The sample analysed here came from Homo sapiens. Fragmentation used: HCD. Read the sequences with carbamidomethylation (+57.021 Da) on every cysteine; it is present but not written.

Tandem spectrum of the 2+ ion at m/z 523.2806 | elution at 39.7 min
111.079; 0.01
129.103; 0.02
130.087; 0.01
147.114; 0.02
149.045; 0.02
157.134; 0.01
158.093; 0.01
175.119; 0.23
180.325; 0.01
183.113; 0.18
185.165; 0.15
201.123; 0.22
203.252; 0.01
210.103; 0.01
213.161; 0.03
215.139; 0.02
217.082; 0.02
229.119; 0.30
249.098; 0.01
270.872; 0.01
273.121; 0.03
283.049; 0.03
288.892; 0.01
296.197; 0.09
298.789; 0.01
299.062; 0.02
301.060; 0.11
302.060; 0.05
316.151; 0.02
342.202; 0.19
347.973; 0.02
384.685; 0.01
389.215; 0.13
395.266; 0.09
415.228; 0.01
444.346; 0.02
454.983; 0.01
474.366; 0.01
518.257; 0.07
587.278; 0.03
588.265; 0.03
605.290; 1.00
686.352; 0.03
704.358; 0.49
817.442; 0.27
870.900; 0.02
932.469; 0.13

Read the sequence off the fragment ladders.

A neutral mass of 1044.547 Da follows from the precursor at m/z 523.2806 with charge 2+.

y series (read from the C-terminus; start 19.018, water plus a proton):
y1 175.119: +156.101 = R
y3 389.215: +214.096 = a gap that may be D + V (this step gives no order)
y4 518.257: +129.042 = E
y5 605.290: +87.033 = S
y6 704.358: +99.068 = V
y7 817.442: +113.084 = L/I
y8 932.469: +115.027 = D
Last y ion to MH+: 113.08 = L/I

Start at 1.007 (a proton) and follow the b series from the N-terminus:
b2 229.119: +228.112 = a gap that may be D + L/I, or E + V, or M + P (this step gives no order)
b3 342.202: +113.083 = L/I

Combined: LDLVSE<gap 214.096>R. These steps give only the mass of each gap. Each L may be isoleucine.

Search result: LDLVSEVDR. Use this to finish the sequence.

214.096 = VD (calculated 214.095)
Whole peptide: calculated 1044.545 Da, measured 1044.547.

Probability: 99%
Fragment annotation: y1-NH3 158.093, y1 175.119, internal-LV-CO 185.165, a2 201.123, internal-LV 213.161, internal-SE 217.082, b2 229.119, y2-NH3 273.121, internal-VSE 316.151, b3 342.202, y3 389.215, y4 518.257, y5-H2O 587.278, y5-NH3 588.265, y5 605.290, y6-H2O 686.352, y6 704.358, y7 817.442, y8 932.469